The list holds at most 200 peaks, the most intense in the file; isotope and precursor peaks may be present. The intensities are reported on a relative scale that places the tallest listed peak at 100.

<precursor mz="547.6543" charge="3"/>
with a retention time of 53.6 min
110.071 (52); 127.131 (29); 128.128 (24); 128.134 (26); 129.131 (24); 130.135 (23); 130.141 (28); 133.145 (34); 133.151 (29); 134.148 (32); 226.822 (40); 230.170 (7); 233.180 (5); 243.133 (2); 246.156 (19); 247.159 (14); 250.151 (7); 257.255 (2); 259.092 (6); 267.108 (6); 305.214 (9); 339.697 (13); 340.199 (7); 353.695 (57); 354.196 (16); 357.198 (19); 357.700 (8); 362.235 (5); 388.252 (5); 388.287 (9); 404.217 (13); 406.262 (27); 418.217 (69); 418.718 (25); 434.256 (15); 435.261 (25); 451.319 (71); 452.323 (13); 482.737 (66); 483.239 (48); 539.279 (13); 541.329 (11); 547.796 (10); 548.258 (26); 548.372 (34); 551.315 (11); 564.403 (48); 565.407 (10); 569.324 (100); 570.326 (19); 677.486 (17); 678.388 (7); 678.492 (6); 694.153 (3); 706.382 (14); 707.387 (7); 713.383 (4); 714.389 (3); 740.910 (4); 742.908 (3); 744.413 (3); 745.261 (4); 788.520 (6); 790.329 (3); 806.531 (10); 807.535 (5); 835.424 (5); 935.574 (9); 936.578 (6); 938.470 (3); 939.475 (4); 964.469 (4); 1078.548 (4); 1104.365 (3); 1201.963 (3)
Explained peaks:
y1 +K[+304.2071] 451.319
y2 +L 564.403
y3 +L 677.486
y4 +E 806.531
y5 +E 935.574
b1 +[+304.2071]-T 406.262
b2 +Y 569.324
b3 +H 706.382
b3^2 353.695
b4 +E 835.424
b4^2 418.217
b5 +E 964.469
b5^2 482.737
b6^2 +L 539.279
y4-H2O 788.520
b2-H2O 551.315
a2 541.329
a3 678.388
int(EL) 243.133
int(EE) 259.092
int(HE) 267.108
imm(H) 110.071
tag ion 305.214
reporter ion 127.131
reporter ion 128.128
reporter ion 128.134
reporter ion 129.131
reporter ion 130.135
reporter ion 130.141
reporter ion 133.145
reporter ion 133.151
reporter ion 134.148
b3^2 M+1 354.196
b4^2 M+1 418.718
y1 M+1 452.323
b5^2 M+1 483.239
y2 M+1 565.407
b2 M+1 570.326
y3 M+1 678.492
b3 M+1 707.387
y4 M+1 807.535
y5 M+1 936.578
Peptide call: [+304.2071]-TYHEELLK[+304.2071]
How sure: 90%
Other possibilities: [+304.2071]-TYHEELIK[+304.2071] (5%)
Calculated monoisotopic mass: 1639.9431 Da
Error: -1.2 ppm
Bonds covered: 7 of 7
Order not shown by the fragments: none

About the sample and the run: In terms of species, the sample is from Bdellovibrio bacteriovorus HD100. Recorded for this sample: strain: HD100 and K-12 MG1655; material: cell pellet; genotype: wild type; medium: Ca/HEPES buffer. The digest was prepared with trypsin. The mass spectrometer used for acquisition was Orbitrap Fusion Lumos.